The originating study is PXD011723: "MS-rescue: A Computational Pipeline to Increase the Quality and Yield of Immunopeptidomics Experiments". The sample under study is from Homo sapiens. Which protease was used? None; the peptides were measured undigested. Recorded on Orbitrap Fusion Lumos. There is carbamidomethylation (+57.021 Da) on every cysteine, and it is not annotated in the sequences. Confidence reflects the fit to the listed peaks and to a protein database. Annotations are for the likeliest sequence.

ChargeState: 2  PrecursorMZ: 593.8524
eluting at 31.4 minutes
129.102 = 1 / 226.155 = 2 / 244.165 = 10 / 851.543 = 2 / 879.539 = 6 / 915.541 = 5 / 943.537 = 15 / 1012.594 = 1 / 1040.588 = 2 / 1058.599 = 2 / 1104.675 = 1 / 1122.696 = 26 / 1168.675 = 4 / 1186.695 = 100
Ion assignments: [(244.17, "y2 +PK"), (943.54, "b8"), (1040.59, "b9 +P"), (129.10, "y1-H2O"), (226.16, "y2-H2O"), (1012.59, "y9-H2O"), (879.54, "b8-CH4SO"), (915.54, "a8"), (1186.70, "prec")]
ID: RM(+15.99)LEKLGVPK
Match probability: 60%
Alternatives: -
Observed mass: 1185.690 Da